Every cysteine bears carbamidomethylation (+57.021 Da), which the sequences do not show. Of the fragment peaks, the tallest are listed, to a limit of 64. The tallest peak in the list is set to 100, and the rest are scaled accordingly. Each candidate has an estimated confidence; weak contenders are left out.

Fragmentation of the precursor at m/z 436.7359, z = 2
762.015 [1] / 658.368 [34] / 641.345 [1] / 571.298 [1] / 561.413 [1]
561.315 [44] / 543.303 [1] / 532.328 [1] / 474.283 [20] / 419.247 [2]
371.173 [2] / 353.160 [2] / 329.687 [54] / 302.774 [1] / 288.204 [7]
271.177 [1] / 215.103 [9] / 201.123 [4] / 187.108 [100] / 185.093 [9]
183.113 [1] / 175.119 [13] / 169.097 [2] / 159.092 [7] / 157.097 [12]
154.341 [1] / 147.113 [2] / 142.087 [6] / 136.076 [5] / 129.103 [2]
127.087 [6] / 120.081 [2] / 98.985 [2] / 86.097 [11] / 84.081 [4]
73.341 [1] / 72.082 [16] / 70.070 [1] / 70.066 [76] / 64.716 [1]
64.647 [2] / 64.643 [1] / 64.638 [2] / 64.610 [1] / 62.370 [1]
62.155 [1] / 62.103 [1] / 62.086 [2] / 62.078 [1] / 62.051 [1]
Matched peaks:
- 175.119: y1
- 288.204: y2
- 474.283: y3
- 561.315: y4
- 658.368: y5
- 329.687: y5^2
- 215.103: b2
- 271.177: y2-17
- 543.303: y4-18
- 641.345: y5-17
- 187.108: a2
- 157.097: internal PS-28
- 185.093: internal PS
- 353.160: internal PSW-18
- 371.173: internal PSW
- 70.066: imm. P
- 72.082: imm. V
- 86.097: imm. L/I
- 159.092: imm. W
Plausible peptides:
* DVPSWLR (0.99)
Elemental formula: C40H61N11O11
Monoisotopic mass: 871.4552 Da
Precursor error: +2.3 ppm
Matched intensity: 87%
Cleavages seen: 5 of 6
Order taken from the database: D1-V2

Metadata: Taxon: Drosophila melanogaster. Sample details: material: flight muscle. The enzyme used for digestion was trypsin. How were the spectra acquired? On Q Exactive HF, using HCD.